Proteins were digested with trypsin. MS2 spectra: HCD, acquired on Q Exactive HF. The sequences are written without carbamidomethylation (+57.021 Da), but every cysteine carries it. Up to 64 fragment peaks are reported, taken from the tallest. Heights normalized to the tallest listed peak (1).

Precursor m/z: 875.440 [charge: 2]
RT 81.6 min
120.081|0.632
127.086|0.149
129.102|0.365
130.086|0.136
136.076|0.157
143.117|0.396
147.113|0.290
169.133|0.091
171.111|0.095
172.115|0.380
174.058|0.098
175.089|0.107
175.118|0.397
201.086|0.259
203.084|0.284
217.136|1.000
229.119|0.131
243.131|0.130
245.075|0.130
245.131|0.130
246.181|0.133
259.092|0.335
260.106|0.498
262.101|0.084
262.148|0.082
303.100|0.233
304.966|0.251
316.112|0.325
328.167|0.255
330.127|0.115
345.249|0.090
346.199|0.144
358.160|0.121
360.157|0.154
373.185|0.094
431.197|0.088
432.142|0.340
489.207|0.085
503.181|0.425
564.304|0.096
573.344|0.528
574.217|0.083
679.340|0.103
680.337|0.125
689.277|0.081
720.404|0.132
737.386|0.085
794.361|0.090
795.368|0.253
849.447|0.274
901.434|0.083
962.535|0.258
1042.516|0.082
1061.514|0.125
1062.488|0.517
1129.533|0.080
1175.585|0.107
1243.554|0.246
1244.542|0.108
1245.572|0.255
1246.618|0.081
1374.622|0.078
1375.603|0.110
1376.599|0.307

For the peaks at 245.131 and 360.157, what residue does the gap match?
A gap of 115.026 fits aspartate (D), residue mass 115.027.

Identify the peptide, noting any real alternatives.
MIDEAEVLEFPMVVK
Confidence: confident, 99%

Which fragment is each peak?
imm(F) at 120.081, y1-H2O at 129.102, y1-NH3 at 130.086, y1 at 147.113, a2 at 217.136, b2 at 245.131, y2 at 246.181, DEA internal at 316.112, PMV internal at 328.167, EAE internal at 330.127, y3 at 345.249, IDE internal at 358.160, b3 at 360.157, b4 at 489.207, y5 at 573.344, b6 at 689.277, y6 at 720.404, y7 at 849.447, b8 at 901.434, y8 at 962.535

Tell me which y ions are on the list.
y1, y2, y3, y5, y6, y7 and y8.